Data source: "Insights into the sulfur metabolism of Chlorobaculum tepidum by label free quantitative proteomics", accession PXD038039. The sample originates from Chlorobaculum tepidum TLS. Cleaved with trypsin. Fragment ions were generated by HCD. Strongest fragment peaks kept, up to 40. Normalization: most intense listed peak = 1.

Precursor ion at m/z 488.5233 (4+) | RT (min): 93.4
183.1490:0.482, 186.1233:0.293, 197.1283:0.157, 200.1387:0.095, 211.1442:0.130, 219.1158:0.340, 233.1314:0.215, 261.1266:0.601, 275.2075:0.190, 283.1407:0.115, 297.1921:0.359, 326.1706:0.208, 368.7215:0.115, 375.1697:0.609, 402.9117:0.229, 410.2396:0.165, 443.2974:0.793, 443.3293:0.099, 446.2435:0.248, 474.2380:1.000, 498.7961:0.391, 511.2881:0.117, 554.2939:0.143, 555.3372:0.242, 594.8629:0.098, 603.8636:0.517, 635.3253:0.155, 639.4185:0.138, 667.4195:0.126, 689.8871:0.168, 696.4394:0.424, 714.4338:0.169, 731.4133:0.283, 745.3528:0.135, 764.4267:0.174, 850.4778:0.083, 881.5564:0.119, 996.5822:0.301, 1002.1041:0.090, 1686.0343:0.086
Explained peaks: 474.2380: b4, 443.2974: y4, 375.1697: b3, 261.1266: b2, 603.8636: y12²⁺, 183.1490: int(PI-CO), 696.4394: y7, 498.7961: y10²⁺, 297.1921: int(PAK), 996.5822: y10, 186.1233: int(GK), 446.2435: a4, 555.3372: y11²⁺, 402.9117: y12³⁺, 233.1314: a2, 326.1706: int(DPI), 275.2075: y2, 689.8871: y14²⁺, 410.2396: b4-CH4SO, 197.1283: b2-CH4SO, 639.4185: y6, 745.3528: b7, 211.1442: int(PI), 881.5564: y9, 511.2881: int(PIDGK), 594.8629: y12-H2O²⁺, 200.1387: int(AK)
Likeliest peptide: M(+15.99)LNVVGDPIDGKGPVPAKK
Certainty: 99%
Modified residues: oxidation on M1 | Chemical formula: C86H147N23O26S | Calculated monoisotopic mass: 1950.0608 Da | Matched intensity: 81% | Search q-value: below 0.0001 | From protein: ATP synthase subunit beta 2 (atpD2, Q8KAC9) | Order not fixed by the main ion series: M1-L2, G6-D7, G11-K12, P14-V15, P16-A17